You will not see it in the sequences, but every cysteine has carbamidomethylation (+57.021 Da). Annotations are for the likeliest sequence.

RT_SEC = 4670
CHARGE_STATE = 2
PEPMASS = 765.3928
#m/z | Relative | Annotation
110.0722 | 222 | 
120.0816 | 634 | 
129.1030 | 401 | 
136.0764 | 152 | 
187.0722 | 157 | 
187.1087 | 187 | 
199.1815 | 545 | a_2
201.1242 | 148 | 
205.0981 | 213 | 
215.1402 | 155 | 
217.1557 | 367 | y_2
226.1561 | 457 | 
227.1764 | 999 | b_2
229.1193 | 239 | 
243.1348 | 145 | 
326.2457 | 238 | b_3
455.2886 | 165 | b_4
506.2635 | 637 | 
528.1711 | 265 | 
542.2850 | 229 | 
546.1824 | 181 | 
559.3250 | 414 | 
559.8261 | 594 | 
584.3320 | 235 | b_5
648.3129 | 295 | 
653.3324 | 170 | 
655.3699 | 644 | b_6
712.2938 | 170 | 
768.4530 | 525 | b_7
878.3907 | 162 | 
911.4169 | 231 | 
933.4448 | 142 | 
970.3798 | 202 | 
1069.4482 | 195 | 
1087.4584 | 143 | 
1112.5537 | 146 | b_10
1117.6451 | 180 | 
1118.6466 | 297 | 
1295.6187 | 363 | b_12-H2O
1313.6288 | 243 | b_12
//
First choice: LLVEEAINDDNSVV [very strong]
Calculated monoisotopic mass: 1528.7621 Da | Intensity explained: 37% | Bonds covered: 8 of 13 | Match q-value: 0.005 | Measured neutral mass: 1528.771 Da | Cleavage: one end was not made by the enzyme

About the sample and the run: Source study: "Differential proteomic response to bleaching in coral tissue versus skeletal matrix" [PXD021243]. Recorded for this sample: organism: Montipora capitata; material: skeletal matrix; treatment: non-bleached. Digestion of the proteins employed trypsin. The fragmentation method was HCD, and the measurements were made on Q Exactive.